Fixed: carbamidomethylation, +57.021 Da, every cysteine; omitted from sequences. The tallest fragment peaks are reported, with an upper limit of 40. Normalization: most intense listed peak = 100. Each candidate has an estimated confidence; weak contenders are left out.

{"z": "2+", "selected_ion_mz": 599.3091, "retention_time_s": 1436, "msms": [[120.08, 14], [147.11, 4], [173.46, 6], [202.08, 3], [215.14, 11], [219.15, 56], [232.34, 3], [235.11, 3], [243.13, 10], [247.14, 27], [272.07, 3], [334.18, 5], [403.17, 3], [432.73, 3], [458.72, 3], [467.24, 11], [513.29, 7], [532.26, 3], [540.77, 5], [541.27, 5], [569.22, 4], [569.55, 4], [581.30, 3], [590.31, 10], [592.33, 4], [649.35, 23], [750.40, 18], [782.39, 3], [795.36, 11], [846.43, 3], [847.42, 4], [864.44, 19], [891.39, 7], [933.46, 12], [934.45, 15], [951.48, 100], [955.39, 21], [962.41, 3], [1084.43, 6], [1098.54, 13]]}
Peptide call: VFSNTGSTGTVK (0.99)
PTMs: none
Elemental formula: C51H84N14O19
Error: -0.1 ppm
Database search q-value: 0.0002
Protein: Lysine 2,3-aminomutase (Dm11a5_0568, A0A142V986)
Protein positions: 410-421
Annotation:
ion	m/z
immonium F	120.08
y1	147.11
internal SN	202.08
a2	219.15
internal FS	235.11
b2	247.14
b3	334.18
y9++	432.73
y10-H2O++	467.24
y11-H2O++	540.77
y11-NH3++	541.27
precursor-H2O++	590.31
y6	592.33
y7	649.35
y8	750.40
y9-H2O	846.43
y9-NH3	847.42
y9	864.44
y10-H2O	933.46
y10-NH3	934.45
y10	951.48
y11	1098.54

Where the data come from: The specimen is from Dehalococcoides mccartyi CBDB1. Urea lysis with freeze/thaw and sonication, DTT/IAA, trypsin digestion, C18 desalting; acetyl-lysine peptides enriched with PTMScan antibody beads; nanoLC C18 100 min gradient, Orbitrap Fusion or Q Exactive HF, HCD data-dependent acquisition. Sample conditions: strain: CBDB1; material: cells; medium: carbonate-buffered synthetic medium with acetate, hydrogen and 1,2,3-trichlorobenzene. Enzyme: trypsin.